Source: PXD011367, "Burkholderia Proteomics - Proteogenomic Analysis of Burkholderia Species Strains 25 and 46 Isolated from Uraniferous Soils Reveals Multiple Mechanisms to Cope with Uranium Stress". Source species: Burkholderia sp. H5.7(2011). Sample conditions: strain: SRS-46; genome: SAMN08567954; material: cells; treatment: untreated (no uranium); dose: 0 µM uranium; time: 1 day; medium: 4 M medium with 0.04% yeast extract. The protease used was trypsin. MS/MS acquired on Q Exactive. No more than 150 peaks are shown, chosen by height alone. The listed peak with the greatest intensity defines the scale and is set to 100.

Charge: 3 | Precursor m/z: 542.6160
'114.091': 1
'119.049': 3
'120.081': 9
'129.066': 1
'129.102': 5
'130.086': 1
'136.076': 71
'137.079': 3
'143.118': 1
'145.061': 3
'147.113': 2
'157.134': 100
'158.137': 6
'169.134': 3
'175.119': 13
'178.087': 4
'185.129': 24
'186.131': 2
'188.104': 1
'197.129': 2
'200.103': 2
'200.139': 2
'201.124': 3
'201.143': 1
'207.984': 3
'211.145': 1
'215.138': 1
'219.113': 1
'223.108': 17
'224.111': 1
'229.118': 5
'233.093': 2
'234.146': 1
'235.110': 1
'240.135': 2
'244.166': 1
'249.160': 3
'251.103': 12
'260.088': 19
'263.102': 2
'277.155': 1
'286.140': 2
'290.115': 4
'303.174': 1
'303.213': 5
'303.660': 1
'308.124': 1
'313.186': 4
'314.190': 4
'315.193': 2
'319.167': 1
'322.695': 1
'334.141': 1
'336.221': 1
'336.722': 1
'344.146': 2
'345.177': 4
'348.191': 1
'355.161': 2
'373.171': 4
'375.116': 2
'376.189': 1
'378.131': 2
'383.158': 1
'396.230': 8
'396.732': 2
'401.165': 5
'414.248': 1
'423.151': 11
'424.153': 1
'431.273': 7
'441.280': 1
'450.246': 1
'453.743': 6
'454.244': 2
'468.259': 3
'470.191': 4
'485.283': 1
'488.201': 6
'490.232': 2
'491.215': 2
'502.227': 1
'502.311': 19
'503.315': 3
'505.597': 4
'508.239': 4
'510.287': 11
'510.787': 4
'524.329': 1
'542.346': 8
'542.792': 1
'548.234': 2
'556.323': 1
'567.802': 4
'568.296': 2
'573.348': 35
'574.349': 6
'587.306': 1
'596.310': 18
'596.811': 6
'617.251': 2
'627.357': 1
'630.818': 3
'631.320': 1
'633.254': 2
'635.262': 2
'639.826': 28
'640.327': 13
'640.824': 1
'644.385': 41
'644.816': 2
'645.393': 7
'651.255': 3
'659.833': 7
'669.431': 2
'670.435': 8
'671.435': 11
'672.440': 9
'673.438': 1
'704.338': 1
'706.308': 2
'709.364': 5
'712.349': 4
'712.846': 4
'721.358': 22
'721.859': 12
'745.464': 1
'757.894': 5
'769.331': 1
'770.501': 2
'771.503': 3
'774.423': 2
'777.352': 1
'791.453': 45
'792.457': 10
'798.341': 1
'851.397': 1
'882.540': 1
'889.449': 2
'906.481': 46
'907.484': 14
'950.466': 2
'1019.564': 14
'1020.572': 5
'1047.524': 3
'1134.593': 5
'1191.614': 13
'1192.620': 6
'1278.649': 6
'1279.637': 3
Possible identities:
1) AIYSGDLDFAAAQKR | confident, 99%
Modified residues: none | Chemical formula: C72H112N20O23 | Calculated mass: 1624.8209 Da | Intensity explained: 82% | Neutral mass: 1624.826 Da
Annotation: 120.081 imm. F, 136.076 imm. Y, 137.079 imm. Y isotope, 145.061 int. SG, 157.134 a2+, 158.137 a2+ isotope, 175.119 y1+, 185.129 b2+, 186.131 b2+ isotope, 200.103 int. AQ, 201.124 int. DL-CO, 219.113 int. FA, 223.108 int. YS-CO, 224.111 int. YS-CO isotope, 229.118 int. DL, 233.093 int. YS-H2O, 235.110 int. DF-CO, 249.160 int. IY-CO, 251.103 int. YS, 260.088 int. SGD, 263.102 int. DF, 277.155 int. IY, 286.140 int. GDL, 290.115 int. YSG-H2O, 303.213 y2+, 308.124 int. YSG, 322.695 y6++, 334.141 int. DFA, 344.146 int. DLD, 348.191 b3+, 373.171 int. SGDL, 376.189 int. LDF, 396.230 y7++, 396.732 y7++ isotope, 401.165 int. GDLD, 414.248 y3-NH3+, 423.151 int. YSGD, 424.153 int. YSGD isotope, 431.273 y3+, 453.743 y8++, 454.244 y8++ isotope, 485.283 y4-NH3+, 491.215 int. DLDF, 502.311 y4+, 503.315 y4+ isotope, 510.287 y9++, 510.787 y9++ isotope, 556.323 y5-NH3+, 567.802 y10++, 573.348 y5+, 574.349 y5+ isotope, 587.306 y11-H2O++, 596.310 y11++, 596.811 y11++ isotope, 627.357 y6-NH3+, 630.818 y12-H2O++, 631.320 y12-H2O++ isotope, 639.826 y12++, 640.327 y12++ isotope, 640.824 y12++ 2nd isotope, 644.385 y6+, 645.393 y6+ isotope, 712.349 y13-H2O++, 712.846 y13-H2O++ isotope, 721.358 y13++, 721.859 y13++ isotope, 774.423 y7-NH3+, 791.453 y7+, 792.457 y7+ isotope, 889.449 y8-NH3+, 906.481 y8+, 907.484 y8+ isotope, 1019.564 y9+, 1020.572 y9+ isotope, 1134.593 y10+, 1191.614 y11+, 1192.620 y11+ isotope, 1278.649 y12+